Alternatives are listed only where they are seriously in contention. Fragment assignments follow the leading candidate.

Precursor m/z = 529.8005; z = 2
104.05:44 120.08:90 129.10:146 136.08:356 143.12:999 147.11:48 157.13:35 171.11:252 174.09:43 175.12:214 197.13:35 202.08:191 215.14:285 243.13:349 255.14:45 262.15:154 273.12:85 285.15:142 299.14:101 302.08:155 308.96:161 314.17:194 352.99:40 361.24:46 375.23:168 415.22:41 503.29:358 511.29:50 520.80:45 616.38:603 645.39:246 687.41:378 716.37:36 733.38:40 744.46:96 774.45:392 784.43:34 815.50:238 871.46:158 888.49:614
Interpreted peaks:
mz,ion
175.12,y1 +R
262.15,y2 +S
375.23,y3 +L
503.29,y4 +Q
616.38,y5 +L
687.41,y6 +A
774.45,y7 +S
888.49,y8 +N
171.11,b2 +GI
285.15,b3 +N
871.46,y8-NH3
143.12,a2
520.80,precursor-H2O^2
174.09,internal-NS-CO
202.08,internal-NS
273.12,internal-NSA
Proposed sequence: GINSALQLSR
Conf.: high
Modifications: none; Molecular formula: C44H79N15O15; Calculated mass: 1057.5880 Da; Precursor mass error: -1.5 ppm; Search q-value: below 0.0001

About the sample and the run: Sample conditions: organism: Liquorilactobacillus hordei; strain: TMW 1.1822; material: whole culture cells; treatment: none (single culture); time: 10 hour; medium: water kefir medium. The proteins had been digested by trypsin. The instrument in this experiment was Q Exactive HF; ions were fragmented by HCD.